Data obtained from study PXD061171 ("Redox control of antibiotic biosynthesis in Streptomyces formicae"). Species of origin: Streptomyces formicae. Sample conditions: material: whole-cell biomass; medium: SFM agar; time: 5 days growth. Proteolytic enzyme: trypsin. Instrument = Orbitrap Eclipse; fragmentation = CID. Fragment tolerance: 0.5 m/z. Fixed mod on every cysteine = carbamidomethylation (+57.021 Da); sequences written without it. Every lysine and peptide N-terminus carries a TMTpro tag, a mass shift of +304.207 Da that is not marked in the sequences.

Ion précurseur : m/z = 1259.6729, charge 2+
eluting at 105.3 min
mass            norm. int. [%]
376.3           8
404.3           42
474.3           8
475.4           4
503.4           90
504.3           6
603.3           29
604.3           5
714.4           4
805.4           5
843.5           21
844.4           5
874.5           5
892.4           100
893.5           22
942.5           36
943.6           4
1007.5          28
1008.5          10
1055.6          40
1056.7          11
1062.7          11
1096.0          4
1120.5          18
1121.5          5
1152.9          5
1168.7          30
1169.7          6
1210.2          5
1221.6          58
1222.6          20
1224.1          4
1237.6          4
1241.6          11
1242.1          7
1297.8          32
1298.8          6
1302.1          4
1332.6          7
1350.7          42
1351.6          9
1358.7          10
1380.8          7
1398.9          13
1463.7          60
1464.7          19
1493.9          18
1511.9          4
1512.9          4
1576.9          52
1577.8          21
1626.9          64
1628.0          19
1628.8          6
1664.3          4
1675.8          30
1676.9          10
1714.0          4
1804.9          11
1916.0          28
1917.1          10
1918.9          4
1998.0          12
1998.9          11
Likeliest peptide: VVPNEVILETIDSSDEWIR [0.99]
Calculated monoisotopic mass: 2517.3287 Da
Error: +1.0 ppm
Measured neutral mass: 2517.331 Da
Residues whose order the peaks leave open: S14-D15, W17-R19
Interpreted peaks:
* 474.3 = y3+
* 603.3 = y4+
* 805.4 = y6+
* 892.4 = y7+
* 1007.5 = y8+
* 1120.5 = y9+
* 1221.6 = y10+
* 1350.7 = y11+
* 1463.7 = y12+
* 1576.9 = y13+
* 1675.8 = y14+
* 1804.9 = y15+
* 1918.9 = y16+
* 404.3 = b1+
* 503.4 = b2+
* 714.4 = b4+
* 843.5 = b5+
* 942.5 = b6+
* 1055.6 = b7+
* 1168.7 = b8+
* 1297.8 = b9+
* 1398.9 = b10+
* 1511.9 = b11+
* 1626.9 = b12+
* 1714.0 = b13+
* 1916.0 = b15+
* 874.5 = y7-H2O+
* 1332.6 = y11-H2O+
* 1998.0 = y17-H2O+
* 1380.8 = b10-H2O+
* 1493.9 = b11-H2O+
* 376.3 = a1+
* 504.3 = b2+ 13C
* 604.3 = y4+ 13C
* 844.4 = b5+ 13C
* 893.5 = y7+ 13C
* 943.6 = b6+ 13C
* 1008.5 = y8+ 13C
* 1056.7 = b7+ 13C
* 1121.5 = y9+ 13C
* 1169.7 = b8+ 13C
* 1222.6 = y10+ 13C
* 1298.8 = b9+ 13C
* 1351.6 = y11+ 13C
* 1464.7 = y12+ 13C
* 1512.9 = b11+ 13C
* 1577.8 = y13+ 13C
* 1628.0 = b12+ 13C
* 1676.9 = y14+ 13C
* 1917.1 = b15+ 13C
* 1998.9 = y17-H2O+ 13C